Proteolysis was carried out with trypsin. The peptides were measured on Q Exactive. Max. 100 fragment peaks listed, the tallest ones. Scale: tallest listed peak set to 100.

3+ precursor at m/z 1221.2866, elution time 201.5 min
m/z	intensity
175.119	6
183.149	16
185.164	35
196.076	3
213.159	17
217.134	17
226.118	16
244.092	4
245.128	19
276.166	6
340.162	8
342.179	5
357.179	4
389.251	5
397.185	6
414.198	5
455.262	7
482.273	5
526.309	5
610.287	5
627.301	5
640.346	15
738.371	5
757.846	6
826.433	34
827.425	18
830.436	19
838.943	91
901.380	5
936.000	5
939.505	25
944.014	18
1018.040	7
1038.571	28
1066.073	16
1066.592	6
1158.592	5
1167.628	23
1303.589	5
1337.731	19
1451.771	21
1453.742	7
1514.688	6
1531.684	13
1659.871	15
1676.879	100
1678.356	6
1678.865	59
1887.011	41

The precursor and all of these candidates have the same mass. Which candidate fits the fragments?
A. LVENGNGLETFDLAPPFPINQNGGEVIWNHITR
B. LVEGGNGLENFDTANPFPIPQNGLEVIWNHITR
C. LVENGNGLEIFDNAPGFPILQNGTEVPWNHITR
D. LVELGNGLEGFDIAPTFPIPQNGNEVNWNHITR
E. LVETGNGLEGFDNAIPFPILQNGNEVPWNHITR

Result: B, LVEGGNGLENFDTANPFPIPQNGLEVIWNHITR. b and y ion matches: 11 for A, 19 for B, 8 for C, 7 for D and 8 for E.

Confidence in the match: 0.99
Peak labels: 175.119 [y1] | 185.164 [a2] | 213.159 [b2] | 217.134 [internal-PF-CO] | 226.118 [internal-PQ] | 244.092 [internal-EN] | 245.128 [internal-PF] | 276.166 [y2] | 340.162 [internal-PQN] | 342.179 [internal-PFP] | 389.251 [y3] | 397.185 [internal-PQNG] | 414.198 [internal-NGLE] | 455.262 [internal-PFPI] | 526.309 [y4] | 610.287 [b7-NH3] | 627.301 [b7] | 640.346 [y5] | 826.433 [y6] | 830.436 [y14-NH3 2+] | 838.943 [y14 2+] | 939.505 [y7] | 944.014 [y16 2+] | 1038.571 [y8] | 1066.073 [y18 2+] | 1167.628 [y9] | 1337.731 [y11] | 1451.771 [y12] | 1514.688 [b15-NH3] | 1531.684 [b15] | 1659.871 [y14-NH3] | 1676.879 [y14] | 1887.011 [y16]